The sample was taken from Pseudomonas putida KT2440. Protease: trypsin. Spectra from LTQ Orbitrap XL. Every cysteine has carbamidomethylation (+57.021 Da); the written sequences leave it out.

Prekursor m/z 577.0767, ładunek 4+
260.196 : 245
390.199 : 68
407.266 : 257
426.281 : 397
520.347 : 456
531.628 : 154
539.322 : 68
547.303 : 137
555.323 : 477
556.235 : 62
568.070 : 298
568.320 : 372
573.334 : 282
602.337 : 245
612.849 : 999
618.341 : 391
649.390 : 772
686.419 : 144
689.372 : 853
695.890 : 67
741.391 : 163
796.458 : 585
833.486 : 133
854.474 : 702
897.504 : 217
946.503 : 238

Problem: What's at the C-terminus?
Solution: It is lysine (K).

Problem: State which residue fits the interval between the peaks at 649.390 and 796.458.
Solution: gap=147.068; residue=phenylalanine (F); residue mass=147.068

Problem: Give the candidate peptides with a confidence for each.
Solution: RLGVEEGIKLEPSTFELFLK
Certainty: high

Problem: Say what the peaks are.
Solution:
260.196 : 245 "y2"
390.199 : 68 "internal FEL"
407.266 : 257 "y3"
426.281 : 397 "b4"
520.347 : 456 "y4"
531.628 : 154 "?"
539.322 : 68 "b10-H2O^2"
547.303 : 137 "?"
555.323 : 477 "b5"
556.235 : 62 "?"
568.070 : 298 "?"
568.320 : 372 "?"
573.334 : 282 "?"
602.337 : 245 "?"
612.849 : 999 "b11^2"
618.341 : 391 "?"
649.390 : 772 "y5"
686.419 : 144 "?"
689.372 : 853 "?"
695.890 : 67 "b13-H2O^2"
741.391 : 163 "b7"
796.458 : 585 "y6"
833.486 : 133 "?"
854.474 : 702 "b8"
897.504 : 217 "y7"
946.503 : 238 "?"

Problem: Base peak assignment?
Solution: m/z 612.849 represents b11^2, namely the first 11 residues (RLGVEEGIKLE), charge 2+.

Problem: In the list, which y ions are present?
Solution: y2, y3, y4, y5, y6 and y7.